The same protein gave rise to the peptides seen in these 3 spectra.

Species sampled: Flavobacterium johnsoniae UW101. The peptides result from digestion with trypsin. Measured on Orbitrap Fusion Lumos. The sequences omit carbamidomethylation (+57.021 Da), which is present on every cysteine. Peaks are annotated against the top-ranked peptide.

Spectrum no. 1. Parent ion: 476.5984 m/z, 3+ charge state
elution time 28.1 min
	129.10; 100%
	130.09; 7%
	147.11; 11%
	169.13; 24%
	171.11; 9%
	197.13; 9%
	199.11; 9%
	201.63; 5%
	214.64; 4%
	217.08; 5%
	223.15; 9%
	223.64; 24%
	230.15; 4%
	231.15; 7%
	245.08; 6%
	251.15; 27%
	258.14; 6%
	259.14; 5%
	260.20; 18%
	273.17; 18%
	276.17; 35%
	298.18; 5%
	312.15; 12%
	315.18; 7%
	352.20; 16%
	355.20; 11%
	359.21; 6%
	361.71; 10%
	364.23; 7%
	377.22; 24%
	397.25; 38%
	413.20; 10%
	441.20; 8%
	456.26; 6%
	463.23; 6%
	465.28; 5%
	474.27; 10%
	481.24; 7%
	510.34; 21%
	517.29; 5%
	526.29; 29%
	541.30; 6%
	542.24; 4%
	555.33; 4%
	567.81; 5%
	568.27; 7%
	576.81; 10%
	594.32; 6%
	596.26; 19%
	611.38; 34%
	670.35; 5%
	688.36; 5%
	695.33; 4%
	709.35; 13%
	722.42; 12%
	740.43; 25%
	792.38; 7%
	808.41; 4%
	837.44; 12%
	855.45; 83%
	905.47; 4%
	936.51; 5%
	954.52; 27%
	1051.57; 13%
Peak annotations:
| m/z | ion |
|---|---|
| 147.11 | y1 +K |
| 260.20 | y2 +L |
| 397.25 | y3 +H |
| 510.34 | y4 +L |
| 611.38 | y5 +T |
| 740.43 | y6 +E |
| 855.45 | y7 +D |
| 954.52 | y8 +V |
| 1051.57 | y9 +P |
| 526.29 | y9 2+ |
| 576.81 | y10 2+ +T |
| 276.17 | b2 +FK |
| 377.22 | b3 +T |
| 474.27 | b4 +P |
| 688.36 | b6 +VD |
| 129.10 | y1-H2O |
| 130.09 | y1-NH3 |
| 722.42 | y6-H2O |
| 361.71 | y6-H2O 2+ |
| 837.44 | y7-H2O |
| 936.51 | y8-H2O |
| 517.29 | y9-H2O 2+ |
| 567.81 | y10-H2O 2+ |
| 259.14 | b2-NH3 |
| 359.21 | b3-H2O |
| 456.26 | b4-H2O |
| 555.33 | b5-H2O |
| 670.35 | b6-H2O |
| 169.13 | int PV-CO |
| 171.11 | int TP-CO |
| 197.13 | int PV |
| 199.11 | int TP |
| 217.08 | int DE-CO |
| 223.15 | int LH-CO |
| 230.15 | int KT |
| 245.08 | int DE |
| 251.15 | int LH |
| 298.18 | int TPV |
| 312.15 | int PVD |
| 352.20 | int TLH |
| 364.23 | int LHL |
| 413.20 | int TPVD |
| 441.20 | int PVDE |
| 465.28 | int TLHL |
| 481.24 | int ETLH |
| 542.24 | int PVDET |
Assignment: FKTPVDETLHLK [secure, 99%]

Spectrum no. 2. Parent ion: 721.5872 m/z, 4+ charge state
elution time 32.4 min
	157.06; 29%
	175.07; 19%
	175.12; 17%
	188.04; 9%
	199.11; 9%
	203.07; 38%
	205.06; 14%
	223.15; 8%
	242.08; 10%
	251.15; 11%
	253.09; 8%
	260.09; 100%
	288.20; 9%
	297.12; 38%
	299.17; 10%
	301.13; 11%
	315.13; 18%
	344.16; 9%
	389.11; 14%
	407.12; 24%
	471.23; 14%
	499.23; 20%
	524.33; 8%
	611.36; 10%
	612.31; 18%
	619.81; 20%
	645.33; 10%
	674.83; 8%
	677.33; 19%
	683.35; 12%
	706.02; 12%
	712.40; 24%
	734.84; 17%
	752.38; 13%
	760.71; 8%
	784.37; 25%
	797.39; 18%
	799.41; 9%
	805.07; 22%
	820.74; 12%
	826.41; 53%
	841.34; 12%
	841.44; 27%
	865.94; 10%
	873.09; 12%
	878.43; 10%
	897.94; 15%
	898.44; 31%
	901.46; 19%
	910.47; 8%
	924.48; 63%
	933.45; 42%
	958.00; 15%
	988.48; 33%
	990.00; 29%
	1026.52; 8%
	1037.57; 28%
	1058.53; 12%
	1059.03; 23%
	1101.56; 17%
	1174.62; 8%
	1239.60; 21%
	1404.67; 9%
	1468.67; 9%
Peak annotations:
| m/z | ion |
|---|---|
| 175.12 | y1 +R |
| 288.20 | y2 +I |
| 524.33 | y4 +HV |
| 611.36 | y5 +S |
| 712.40 | y6 +T |
| 841.44 | y7 +E |
| 988.48 | y8 +M(+15.99) |
| 1101.56 | y9 +L |
| 619.81 | y10 2+ +H |
| 677.33 | y11 2+ +D |
| 1468.67 | y12 +D |
| 734.84 | y12 2+ |
| 784.37 | y13 2+ +V |
| 897.94 | y15 2+ +NI |
| 933.45 | y16 2+ +A |
| 990.00 | y17 2+ +L |
| 1058.53 | y18 2+ +H |
| 706.02 | y18 3+ |
| 826.41 | y21 3+ +PTY |
| 203.07 | b2 +SD |
| 260.09 | b3 +G |
| 407.12 | b4 +M(+15.99) |
| 924.48 | y8-CH4SO |
| 1037.57 | y9-CH4SO |
| 1174.62 | y10-CH4SO |
| 645.33 | y11-CH4SO 2+ |
| 1404.67 | y12-CH4SO |
| 752.38 | y13-CH4SO 2+ |
| 865.94 | y15-CH4SO 2+ |
| 901.46 | y16-CH4SO 2+ |
| 958.00 | y17-CH4SO 2+ |
| 1026.52 | y18-CH4SO 2+ |
| 242.08 | b3-H2O |
| 389.11 | b4-H2O |
| 841.34 | b8-CH4SO |
| 175.07 | a2 |
| 199.11 | int PT |
| 205.06 | int GM(+15.99) |
| 223.15 | int HL-CO |
| 251.15 | int HL |
| 253.09 | int DH |
| 299.17 | int LAN |
| 301.13 | int YH |
| 499.23 | int PTYH |
| 612.31 | int PTYHL |
| 683.35 | int PTYHLA |
| 898.44 | y15 2+ M+1 |
| 1059.03 | y18 2+ M+1 |
Assignment: SDGM(+15.99)PTYHLANIVDDHLM(+15.99)ETSHVIR [secure, 99%]

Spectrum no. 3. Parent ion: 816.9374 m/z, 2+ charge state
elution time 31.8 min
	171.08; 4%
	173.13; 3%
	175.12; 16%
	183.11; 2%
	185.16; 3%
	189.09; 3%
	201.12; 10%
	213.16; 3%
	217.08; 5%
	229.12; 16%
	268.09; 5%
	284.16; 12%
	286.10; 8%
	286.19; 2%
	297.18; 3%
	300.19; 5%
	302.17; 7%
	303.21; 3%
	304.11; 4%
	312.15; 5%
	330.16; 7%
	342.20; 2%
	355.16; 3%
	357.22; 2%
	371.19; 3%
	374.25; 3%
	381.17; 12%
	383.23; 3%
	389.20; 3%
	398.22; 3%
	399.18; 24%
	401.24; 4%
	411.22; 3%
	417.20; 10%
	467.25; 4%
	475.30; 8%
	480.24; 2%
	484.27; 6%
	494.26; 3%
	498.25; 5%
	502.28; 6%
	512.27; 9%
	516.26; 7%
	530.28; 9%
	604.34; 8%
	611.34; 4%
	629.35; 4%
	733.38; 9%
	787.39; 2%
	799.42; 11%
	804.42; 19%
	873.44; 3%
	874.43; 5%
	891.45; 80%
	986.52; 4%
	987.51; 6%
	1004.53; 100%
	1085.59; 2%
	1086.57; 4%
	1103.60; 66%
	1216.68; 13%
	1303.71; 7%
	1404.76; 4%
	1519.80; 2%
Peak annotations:
| m/z | ion |
|---|---|
| 175.12 | y1 +R |
| 303.21 | y2 +K |
| 374.25 | y3 +A |
| 475.30 | y4 +T |
| 604.34 | y5 +E |
| 733.38 | y6 +E |
| 804.42 | y7 +A |
| 891.45 | y8 +S |
| 1004.53 | y9 +I |
| 1103.60 | y10 +V |
| 1216.68 | y11 +L |
| 1303.71 | y12 +S |
| 1404.76 | y13 +T |
| 1519.80 | y14 +D |
| 229.12 | b2 +LD |
| 330.16 | b3 +T |
| 417.20 | b4 +S |
| 530.28 | b5 +L |
| 629.35 | b6 +V |
| 286.19 | y2-NH3 |
| 357.22 | y3-NH3 |
| 787.39 | y7-NH3 |
| 873.44 | y8-H2O |
| 874.43 | y8-NH3 |
| 986.52 | y9-H2O |
| 987.51 | y9-NH3 |
| 494.26 | y9-NH3 2+ |
| 1085.59 | y10-H2O |
| 1086.57 | y10-NH3 |
| 312.15 | b3-H2O |
| 399.18 | b4-H2O |
| 512.27 | b5-H2O |
| 611.34 | b6-H2O |
| 201.12 | a2 |
| 302.17 | a3 |
| 389.20 | a4 |
| 502.28 | a5 |
| 171.08 | int TS-H2O |
| 185.16 | int LV-CO |
| 189.09 | int TS |
| 213.16 | int LV |
| 217.08 | int DT |
| 286.10 | int DTS-H2O |
| 300.19 | int SLV |
| 304.11 | int DTS |
| 401.24 | int TSLV |
Assignment: LDTSLVISAEETAKR [secure, 99%]

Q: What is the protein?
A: Glutamate--tRNA ligase (gltX, A5FL73).

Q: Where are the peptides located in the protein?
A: LDTSLVISAEETAKR (139-153), FKTPVDETLHLK (164-175), SDGMPTYHLANIVDDHLMETSHVIR (197-221).

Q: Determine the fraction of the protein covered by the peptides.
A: Sequence coverage is 10% (52 of 501 residues).